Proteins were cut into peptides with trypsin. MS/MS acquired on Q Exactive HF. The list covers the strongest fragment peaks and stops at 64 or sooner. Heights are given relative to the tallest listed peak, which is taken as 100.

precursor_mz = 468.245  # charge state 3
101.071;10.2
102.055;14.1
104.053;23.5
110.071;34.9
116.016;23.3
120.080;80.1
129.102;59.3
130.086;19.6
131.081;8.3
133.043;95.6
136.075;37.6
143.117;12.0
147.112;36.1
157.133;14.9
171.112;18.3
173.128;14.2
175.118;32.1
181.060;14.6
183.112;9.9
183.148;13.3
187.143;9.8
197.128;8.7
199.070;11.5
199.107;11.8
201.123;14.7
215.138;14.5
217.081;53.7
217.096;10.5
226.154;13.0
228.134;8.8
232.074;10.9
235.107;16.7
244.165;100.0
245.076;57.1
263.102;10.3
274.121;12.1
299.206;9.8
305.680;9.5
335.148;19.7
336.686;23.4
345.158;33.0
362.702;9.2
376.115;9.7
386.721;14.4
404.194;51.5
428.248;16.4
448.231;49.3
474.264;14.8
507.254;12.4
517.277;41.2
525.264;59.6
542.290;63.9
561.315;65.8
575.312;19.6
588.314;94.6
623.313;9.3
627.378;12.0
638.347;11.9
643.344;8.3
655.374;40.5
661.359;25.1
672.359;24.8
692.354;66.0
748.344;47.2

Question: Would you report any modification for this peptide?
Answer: Yes, this peptide carries carbamidomethylation on C7 and carbamidomethylation on C10.

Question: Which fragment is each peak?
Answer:
244.165 → y2
133.043 → immonium C(cam)
588.314 → y5
542.290 → b5
525.264 → b5-NH3
129.102 → y1-H2O
404.194 → y3
748.344 → y6
517.277 → y4
655.374 → b6
147.112 → y1
345.158 → internal LC[+57.0215]A
130.086 → y1-NH3
428.248 → b4
102.055 → immonium E
226.154 → y2-H2O
627.378 → a6
638.347 → b6-NH3
299.206 → b3

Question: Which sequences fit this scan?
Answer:
  KGLENLC[+57.0215]ALC[+57.0215]PK, 99%

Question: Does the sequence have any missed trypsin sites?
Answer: 1, located after K1.